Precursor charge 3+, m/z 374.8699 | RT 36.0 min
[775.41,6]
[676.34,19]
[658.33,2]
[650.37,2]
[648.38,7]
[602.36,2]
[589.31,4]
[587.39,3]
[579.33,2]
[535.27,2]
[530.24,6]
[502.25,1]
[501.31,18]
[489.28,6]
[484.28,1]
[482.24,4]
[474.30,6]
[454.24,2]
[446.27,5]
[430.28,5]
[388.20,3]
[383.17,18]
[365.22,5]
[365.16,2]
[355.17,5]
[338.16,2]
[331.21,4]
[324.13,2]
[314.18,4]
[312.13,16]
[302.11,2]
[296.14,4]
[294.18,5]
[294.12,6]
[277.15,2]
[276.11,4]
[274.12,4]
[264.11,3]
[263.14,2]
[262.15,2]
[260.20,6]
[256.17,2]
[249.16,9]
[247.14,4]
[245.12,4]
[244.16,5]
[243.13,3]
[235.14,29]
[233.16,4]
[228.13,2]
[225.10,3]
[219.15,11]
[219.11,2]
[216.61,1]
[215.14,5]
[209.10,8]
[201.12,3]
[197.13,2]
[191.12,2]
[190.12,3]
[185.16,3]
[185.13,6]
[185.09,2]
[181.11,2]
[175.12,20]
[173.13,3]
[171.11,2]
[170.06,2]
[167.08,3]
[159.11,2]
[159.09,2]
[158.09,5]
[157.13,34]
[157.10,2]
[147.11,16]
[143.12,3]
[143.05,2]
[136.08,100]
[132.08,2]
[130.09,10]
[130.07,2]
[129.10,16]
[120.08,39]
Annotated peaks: 136.08 -> Y immonium | 120.08 -> F immonium | 157.13 -> a2 | 235.14 -> int(YV-CO) | 676.34 -> y6 | 383.17 -> int(SSHA) | 129.10 -> y1-H2O | 312.13 -> int(SSH) | 147.11 -> y1 | 130.09 -> y1-NH3 | 209.10 -> int(HA) | 294.12 -> int(SSH-H2O) | 775.41 -> y7 | 185.13 -> b2 | 294.18 -> y2 | 365.22 -> y3 | 589.31 -> y5 | 296.14 -> int(SHA) | 225.10 -> int(SH) | 388.20 -> y7 2+ | 277.15 -> y2-NH3 | 263.14 -> int(YV) | 219.11 -> int(AF) | 191.12 -> int(AF-CO) | 181.11 -> int(HA-CO) | 658.33 -> y6-H2O
Peptide matches:
1. ALYVSSHAFK (99%)
PTMs: none
Formula: C53H79N13O14
Monoisotopic mass: 1121.5869 Da
Explained intensity: 62%
Bonds covered: 7 of 9
From protein: AUMP (9530002B09Rik, Q9EPV7)
Location: 83-92
Precursor neutral mass: 1121.588 Da
Order not shown by the fragments: A1-L2, S6-H7
Apparently also in the isolation window: VFAVGVR (2+), giving 175.12 -> y1 | 247.14 -> b2 | 331.21 -> y3 | 430.28 -> y4 | 501.31 -> y5 | 648.38 -> y6

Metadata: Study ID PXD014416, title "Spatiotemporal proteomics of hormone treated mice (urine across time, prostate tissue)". Sample from Mus musculus. Sample details: material: prostate; treatment: untreated; time: 8 weeks. The sample was digested using trypsin. MS2 spectra: HCD, acquired on Q Exactive.